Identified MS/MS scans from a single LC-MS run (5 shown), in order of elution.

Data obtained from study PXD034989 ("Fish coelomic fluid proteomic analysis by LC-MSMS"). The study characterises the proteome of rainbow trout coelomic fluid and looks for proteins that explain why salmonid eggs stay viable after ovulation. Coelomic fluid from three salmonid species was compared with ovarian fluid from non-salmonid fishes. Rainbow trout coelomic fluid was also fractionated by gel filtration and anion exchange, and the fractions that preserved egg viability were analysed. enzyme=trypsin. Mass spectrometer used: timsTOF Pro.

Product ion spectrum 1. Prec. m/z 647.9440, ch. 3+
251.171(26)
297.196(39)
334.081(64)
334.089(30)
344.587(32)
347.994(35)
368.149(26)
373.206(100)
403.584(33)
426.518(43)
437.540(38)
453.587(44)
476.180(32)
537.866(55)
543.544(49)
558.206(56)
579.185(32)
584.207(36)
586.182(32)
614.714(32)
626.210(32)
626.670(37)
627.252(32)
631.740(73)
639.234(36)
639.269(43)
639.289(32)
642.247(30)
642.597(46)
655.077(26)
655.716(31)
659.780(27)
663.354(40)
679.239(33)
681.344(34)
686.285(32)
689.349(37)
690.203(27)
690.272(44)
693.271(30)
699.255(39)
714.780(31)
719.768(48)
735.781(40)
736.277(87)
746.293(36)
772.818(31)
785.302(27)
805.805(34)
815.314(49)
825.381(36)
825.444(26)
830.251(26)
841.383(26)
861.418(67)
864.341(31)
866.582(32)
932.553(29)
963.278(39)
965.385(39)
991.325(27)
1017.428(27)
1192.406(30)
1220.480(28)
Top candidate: LTVHTEC(+57.02)HC(+57.02)DC(+57.02)GVPEK
Confidence: 90%
Interpreted peaks: 373.206 = y3, 746.293 = y12^2, 543.544 = y13^3, 864.341 = y14^2, 681.344 = b6, 841.383 = b7, 627.252 = b10^2, 735.781 = b12^2, 785.302 = b13^2, 805.805 = y13-H2O^2, 663.354 = b6-H2O

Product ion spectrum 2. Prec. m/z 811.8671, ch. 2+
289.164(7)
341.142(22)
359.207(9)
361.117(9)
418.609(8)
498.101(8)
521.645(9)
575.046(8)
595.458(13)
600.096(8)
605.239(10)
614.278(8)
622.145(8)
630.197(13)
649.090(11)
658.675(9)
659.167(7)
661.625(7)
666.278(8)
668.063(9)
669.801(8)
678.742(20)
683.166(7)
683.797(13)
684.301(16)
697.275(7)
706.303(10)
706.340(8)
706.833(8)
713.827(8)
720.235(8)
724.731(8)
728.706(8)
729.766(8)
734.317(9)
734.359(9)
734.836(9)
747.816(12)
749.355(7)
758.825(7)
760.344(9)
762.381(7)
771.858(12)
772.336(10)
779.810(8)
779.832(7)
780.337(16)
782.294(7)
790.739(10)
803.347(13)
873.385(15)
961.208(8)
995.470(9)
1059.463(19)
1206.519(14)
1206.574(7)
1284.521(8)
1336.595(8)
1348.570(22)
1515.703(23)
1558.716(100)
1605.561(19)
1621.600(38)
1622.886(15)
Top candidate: KC(+57.02)QFWTSM(+15.99)EPHR
Confidence: 90%
Interpreted peaks: 772.336 = y6, 873.385 = y7, 1059.463 = y8, 1206.519 = y9, 747.816 = y11^2, 995.470 = y8-CH4SO, 803.347 = parent-NH3^2

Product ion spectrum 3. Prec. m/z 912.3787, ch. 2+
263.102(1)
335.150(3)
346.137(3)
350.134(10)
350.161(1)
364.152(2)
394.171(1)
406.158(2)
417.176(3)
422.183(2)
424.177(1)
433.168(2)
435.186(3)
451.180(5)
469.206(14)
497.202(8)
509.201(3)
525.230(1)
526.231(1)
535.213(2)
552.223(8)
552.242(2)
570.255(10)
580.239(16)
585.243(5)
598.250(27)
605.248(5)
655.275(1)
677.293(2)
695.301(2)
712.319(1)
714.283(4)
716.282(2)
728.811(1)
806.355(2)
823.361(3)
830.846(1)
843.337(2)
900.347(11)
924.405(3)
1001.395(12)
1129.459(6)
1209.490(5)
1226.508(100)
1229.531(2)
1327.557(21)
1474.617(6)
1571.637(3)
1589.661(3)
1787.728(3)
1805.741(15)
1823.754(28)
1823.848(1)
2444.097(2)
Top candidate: YADFTPQTGEEYSC(+57.02)R
Confidence: 99%
Interpreted peaks: 335.150 = y2, 422.183 = y3, 585.243 = y4, 714.283 = y5, 843.337 = y6, 900.347 = y7, 1001.395 = y8, 1129.459 = y9, 1226.508 = y10, 1327.557 = y11, 1474.617 = y12, 1589.661 = y13, 830.846 = y14^2, 350.134 = b3, 497.202 = b4, 598.250 = b5, 695.301 = b6, 823.361 = b7, 924.405 = b8, 1209.490 = y10-NH3, 605.248 = y10-NH3^2, 655.275 = y11-H2O^2, 728.811 = y12-H2O^2, 1571.637 = y13-H2O, 580.239 = b5-H2O, 677.293 = b6-H2O, 469.206 = a4, 570.255 = a5, 1823.754 = parent, 263.102 = int(DF), 346.137 = int(DFT-H2O), 364.152 = int(DFT), 435.186 = int(ADFT)

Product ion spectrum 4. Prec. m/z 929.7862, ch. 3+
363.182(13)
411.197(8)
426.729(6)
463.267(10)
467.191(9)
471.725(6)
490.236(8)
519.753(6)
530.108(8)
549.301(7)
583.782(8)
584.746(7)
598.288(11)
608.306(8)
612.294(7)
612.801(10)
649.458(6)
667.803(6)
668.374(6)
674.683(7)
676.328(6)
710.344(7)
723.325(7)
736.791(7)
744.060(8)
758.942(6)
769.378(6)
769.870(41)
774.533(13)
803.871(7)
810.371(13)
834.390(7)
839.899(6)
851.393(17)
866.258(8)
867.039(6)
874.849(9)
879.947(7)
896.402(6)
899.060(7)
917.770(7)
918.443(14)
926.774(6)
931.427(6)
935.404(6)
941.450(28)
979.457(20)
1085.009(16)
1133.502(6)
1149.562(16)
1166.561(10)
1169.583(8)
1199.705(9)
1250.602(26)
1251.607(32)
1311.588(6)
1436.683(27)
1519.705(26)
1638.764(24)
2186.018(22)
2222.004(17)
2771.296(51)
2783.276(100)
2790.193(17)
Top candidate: QPVQITC(+57.02)NPQGQWTGIQQC(+57.02)TVSEK
Confidence: 90%
Interpreted peaks: 363.182 = y3, 723.325 = y6, 851.393 = y7, 979.457 = y8, 490.236 = y8^2, 1149.562 = y10, 1250.602 = y11, 1436.683 = y12, 2222.004 = y19, 941.450 = b8, 1166.561 = b10, 1638.764 = b14, 710.344 = y12-NH3^2, 549.301 = b5-NH3, 810.371 = b7-NH3, 1519.705 = b13-H2O, 411.197 = int(PQGQ), 1251.607 = y11+i

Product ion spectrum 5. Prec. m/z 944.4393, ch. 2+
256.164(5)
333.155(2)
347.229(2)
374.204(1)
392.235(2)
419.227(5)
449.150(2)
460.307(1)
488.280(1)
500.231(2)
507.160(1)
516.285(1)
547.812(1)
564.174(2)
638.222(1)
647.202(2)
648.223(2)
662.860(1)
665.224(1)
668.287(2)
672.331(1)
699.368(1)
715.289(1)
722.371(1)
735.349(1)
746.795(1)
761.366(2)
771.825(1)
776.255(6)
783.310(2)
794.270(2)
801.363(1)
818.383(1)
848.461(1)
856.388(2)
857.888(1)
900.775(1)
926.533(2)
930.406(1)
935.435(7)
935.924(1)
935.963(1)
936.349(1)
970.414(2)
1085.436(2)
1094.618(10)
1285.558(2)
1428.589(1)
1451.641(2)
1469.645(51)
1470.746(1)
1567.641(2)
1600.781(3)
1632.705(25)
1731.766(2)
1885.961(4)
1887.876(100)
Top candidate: GVVYPSSLDSVDEDMFK
Confidence: 90%
Interpreted peaks: 970.414 = y8, 1085.436 = y9, 1285.558 = y11, 1469.645 = y13, 1632.705 = y14, 1731.766 = y15, 256.164 = b3, 419.227 = b4, 516.285 = b5, 1451.641 = y13-H2O, 857.888 = y15-NH3^2, 672.331 = b7-H2O, 935.435 = parent-H2O^2, 935.924 = parent-NH3^2, 500.231 = int(PSSLD)